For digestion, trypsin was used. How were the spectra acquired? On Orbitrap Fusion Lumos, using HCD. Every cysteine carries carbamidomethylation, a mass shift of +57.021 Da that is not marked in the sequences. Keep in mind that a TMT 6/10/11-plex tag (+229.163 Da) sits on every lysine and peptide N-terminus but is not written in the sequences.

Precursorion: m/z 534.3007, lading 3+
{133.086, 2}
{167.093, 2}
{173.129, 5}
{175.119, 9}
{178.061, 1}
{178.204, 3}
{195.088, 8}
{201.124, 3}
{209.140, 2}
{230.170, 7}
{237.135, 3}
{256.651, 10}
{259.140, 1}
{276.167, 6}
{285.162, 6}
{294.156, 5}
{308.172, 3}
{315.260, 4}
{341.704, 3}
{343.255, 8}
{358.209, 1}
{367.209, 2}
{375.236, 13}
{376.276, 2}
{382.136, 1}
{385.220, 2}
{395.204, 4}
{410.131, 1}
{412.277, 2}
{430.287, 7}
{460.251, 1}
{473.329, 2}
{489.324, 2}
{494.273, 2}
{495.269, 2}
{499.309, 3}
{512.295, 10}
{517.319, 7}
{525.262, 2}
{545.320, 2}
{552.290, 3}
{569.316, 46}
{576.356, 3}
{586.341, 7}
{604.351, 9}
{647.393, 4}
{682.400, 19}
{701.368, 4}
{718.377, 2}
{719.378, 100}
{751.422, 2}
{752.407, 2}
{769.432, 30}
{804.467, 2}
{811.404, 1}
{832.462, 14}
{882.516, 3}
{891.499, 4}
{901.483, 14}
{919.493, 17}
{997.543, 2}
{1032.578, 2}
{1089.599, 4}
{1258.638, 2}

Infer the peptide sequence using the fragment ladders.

The precursor m/z of 534.3007 at charge 3+ translates to a neutral mass of 1599.880 Da.

y series, read from the C-terminus, beginning at water plus a proton (19.018):
y1 175.119: +156.101 = R
y2 276.167: +101.048 = T
y3 375.236: +99.069 = V
y4 512.295: +137.059 = H
y5 569.316: +57.021 = G
y6 682.400: +113.084 = L/I
y7 769.432: +87.032 = S
y8 882.516: +113.084 = L/I
y9 997.543: +115.027 = D
y(n) 1258.638: +261.095 = a gap that could be C(+57.02) + T, or F + N, or M(+15.99) + N
Interval from the last y ion to the full peptide (MH+): 342.25 = L/I with the terminal +229.16

Stepping through the b ions from the N-terminus, beginning from a proton (1.007):
b1 343.255: +342.248 = L/I with the terminal +229.16
b2 430.287: +87.032 = S
b3 517.319: +87.032 = S
b4 604.351: +87.032 = S
b5 719.378: +115.027 = D
b6 832.462: +113.084 = L/I
b7 919.493: +87.031 = S
b8 1032.578: +113.085 = L/I
b9 1089.599: +57.021 = G

matched_peptide = ISSSDLSLGHVTR; calculated_mass = 1599.878 Da. The masses do not tell L from I, so that choice is not read from the ladders.

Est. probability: 0.99
Peaks accounted for:
- 175.119: y1 +R
- 276.167: y2 +T
- 375.236: y3 +V
- 512.295: y4 +H
- 256.651: y4^2
- 569.316: y5 +G
- 285.162: y5^2
- 682.400: y6 +L
- 341.704: y6^2
- 769.432: y7 +S
- 385.220: y7^2
- 882.516: y8 +L
- 997.543: y9 +D
- 1258.638: y12 +SSS
- 343.255: b1 +I
- 430.287: b2 +S
- 517.319: b3 +S
- 604.351: b4 +S
- 719.378: b5 +D
- 832.462: b6 +L
- 919.493: b7 +S
- 1032.578: b8 +L
- 1089.599: b9 +G
- 259.140: y2-NH3
- 358.209: y3-NH3
- 495.269: y4-NH3
- 552.290: y5-NH3
- 751.422: y7-H2O
- 752.407: y7-NH3
- 412.277: b2-H2O
- 499.309: b3-H2O
- 586.341: b4-H2O
- 701.368: b5-H2O
- 901.483: b7-H2O
- 315.260: a1
- 489.324: a3
- 576.356: a4
- 804.467: a6
- 891.499: a7
- 167.093: internal GH-CO
- 173.129: internal LS-CO
- 195.088: internal GH
- 201.124: internal LS
- 209.140: internal HV-CO
- 237.135: internal HV
- 294.156: internal GHV
- 308.172: internal LGH
- 395.204: internal SLGH
- 230.170: whole tag